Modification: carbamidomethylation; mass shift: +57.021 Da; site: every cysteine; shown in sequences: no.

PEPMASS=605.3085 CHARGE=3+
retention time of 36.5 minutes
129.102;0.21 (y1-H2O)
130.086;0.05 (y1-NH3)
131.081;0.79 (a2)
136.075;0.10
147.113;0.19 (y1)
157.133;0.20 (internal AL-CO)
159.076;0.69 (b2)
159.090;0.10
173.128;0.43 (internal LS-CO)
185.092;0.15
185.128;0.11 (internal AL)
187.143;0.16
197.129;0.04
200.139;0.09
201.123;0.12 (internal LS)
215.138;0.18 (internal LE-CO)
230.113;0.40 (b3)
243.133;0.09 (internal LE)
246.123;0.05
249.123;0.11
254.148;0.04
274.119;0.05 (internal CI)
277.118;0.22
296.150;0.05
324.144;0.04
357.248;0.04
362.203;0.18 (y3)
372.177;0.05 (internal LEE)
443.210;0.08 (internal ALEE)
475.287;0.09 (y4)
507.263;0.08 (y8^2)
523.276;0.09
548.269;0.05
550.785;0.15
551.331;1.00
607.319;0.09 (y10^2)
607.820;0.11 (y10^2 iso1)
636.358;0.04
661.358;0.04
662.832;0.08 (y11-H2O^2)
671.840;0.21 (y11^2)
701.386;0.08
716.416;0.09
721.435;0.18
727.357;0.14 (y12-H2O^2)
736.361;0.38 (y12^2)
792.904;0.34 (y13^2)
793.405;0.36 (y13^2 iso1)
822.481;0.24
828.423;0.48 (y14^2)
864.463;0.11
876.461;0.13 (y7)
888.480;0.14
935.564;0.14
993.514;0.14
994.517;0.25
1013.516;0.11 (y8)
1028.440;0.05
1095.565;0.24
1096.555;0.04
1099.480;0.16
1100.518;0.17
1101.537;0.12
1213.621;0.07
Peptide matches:
  SAALEELSHCIQLSQK (99%)
Molecular formula: C76H128N22O27S | Precursor error: -0.2 ppm | Matched intensity: 58% | Backbone bonds with an ion: 10 of 15 | Source protein: Uncharacterized protein (NEZAVI_LOCUS7982, A0A9P0MPU9) | Protein's organism: Nezara viridula | Observed mass: 1812.904 Da | Order taken from the database: S1-A2, L7-S8, C10-Q12, S14-Q15

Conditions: Derived from Nezara viridula. Sample details: material: salivary glands; sex and stage: mature female; extract: soluble protein extract, trypsin digest. The protein sample was treated with trypsin for digestion. Instrument: Q Exactive Plus.